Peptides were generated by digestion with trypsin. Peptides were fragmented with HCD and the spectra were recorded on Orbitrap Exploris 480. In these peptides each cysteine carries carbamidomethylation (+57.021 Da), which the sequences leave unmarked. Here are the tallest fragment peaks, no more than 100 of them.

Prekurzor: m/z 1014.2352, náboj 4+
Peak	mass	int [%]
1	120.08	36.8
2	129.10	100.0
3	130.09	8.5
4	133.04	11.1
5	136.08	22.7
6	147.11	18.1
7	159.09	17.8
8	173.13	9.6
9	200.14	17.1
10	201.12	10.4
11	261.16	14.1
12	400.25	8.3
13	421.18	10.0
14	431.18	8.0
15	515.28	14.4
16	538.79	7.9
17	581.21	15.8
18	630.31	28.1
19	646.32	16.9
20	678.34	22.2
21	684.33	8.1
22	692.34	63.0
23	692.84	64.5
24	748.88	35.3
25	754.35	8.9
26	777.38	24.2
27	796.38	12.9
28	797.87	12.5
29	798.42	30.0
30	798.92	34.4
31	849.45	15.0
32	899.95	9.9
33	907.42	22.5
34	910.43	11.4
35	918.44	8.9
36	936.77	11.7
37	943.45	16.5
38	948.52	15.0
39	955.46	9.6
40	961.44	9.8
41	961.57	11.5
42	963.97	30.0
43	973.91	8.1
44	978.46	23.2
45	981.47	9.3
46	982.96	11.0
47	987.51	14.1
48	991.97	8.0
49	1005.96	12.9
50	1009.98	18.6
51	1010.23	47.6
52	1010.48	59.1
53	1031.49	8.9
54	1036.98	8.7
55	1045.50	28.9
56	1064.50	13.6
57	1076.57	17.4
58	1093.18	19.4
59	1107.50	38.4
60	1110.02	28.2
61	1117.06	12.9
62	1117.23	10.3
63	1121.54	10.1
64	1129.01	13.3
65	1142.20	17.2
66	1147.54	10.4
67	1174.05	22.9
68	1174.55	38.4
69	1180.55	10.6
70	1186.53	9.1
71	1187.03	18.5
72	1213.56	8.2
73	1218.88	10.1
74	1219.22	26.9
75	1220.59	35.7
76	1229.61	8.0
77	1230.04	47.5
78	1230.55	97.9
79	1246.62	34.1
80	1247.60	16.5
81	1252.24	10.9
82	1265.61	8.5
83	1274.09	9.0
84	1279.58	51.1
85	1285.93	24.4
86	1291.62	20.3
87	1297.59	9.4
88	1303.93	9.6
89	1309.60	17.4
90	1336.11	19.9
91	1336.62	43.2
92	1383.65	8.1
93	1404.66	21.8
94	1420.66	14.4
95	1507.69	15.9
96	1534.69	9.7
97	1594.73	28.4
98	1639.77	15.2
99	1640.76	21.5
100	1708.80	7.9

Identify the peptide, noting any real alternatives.
KATVDDFPLCVHLVSDEYEQLSSEALEAGRICCNK, 0.99

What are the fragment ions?
120.08 = immonium F, 129.10 = y1-H2O, 130.09 = y1-NH3, 133.04 = immonium C(cam), 136.08 = immonium Y, 147.11 = y1, 173.13 = int. TV-CO, 200.14 = b2, 201.12 = int. TV, 261.16 = y2, 400.25 = b4, 421.18 = y3, 431.18 = int. TVDD, 515.28 = b5, 581.21 = y4, 630.31 = b6, 646.32 = y11^2, 692.34 = b12^2, 692.84 = b12^2 13C, 748.88 = b13^2, 754.35 = y13^2, 777.38 = b7, 797.87 = y14^2, 798.42 = b14^2, 907.42 = y7, 918.44 = y16^2, 936.77 = y24^3, 955.46 = b17-NH3^2, 961.44 = y8-NH3, 963.97 = b17^2, 978.46 = y8, 982.96 = y17^2, 987.51 = b9, 1009.98 = prec-NH3^4, 1010.23 = prec-NH3^4 13C, 1010.48 = prec-NH3^4 13C2, 1036.98 = b18-NH3^2, 1045.50 = b18^2, 1064.50 = y18^2, 1093.18 = y28^3, 1107.50 = y9, 1110.02 = b19^2, 1129.01 = y19^2, 1142.20 = y29^3, 1147.54 = b10, 1174.05 = b20^2, 1174.55 = b20^2 13C, 1180.55 = y30^3, 1186.53 = y20^2, 1187.03 = y20^2 13C, 1218.88 = y31^3, 1219.22 = y31^3 13C, 1220.59 = y10, 1230.04 = y21^2, 1230.55 = y21^2 13C, 1246.62 = b11, 1265.61 = b22-NH3^2, 1274.09 = b22^2, 1279.58 = y22^2, 1291.62 = y11, 1336.11 = y23^2, 1336.62 = y23^2 13C, 1383.65 = b12, 1404.66 = y24^2, 1420.66 = y12, 1507.69 = y13, 1594.73 = y14

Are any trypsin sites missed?
n = 2; after K1 and R30.

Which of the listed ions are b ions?
b2, b4, b5, b6, b7, b9, b10, b11, b12, b13, b14, b17, b18, b19, b20 and b22.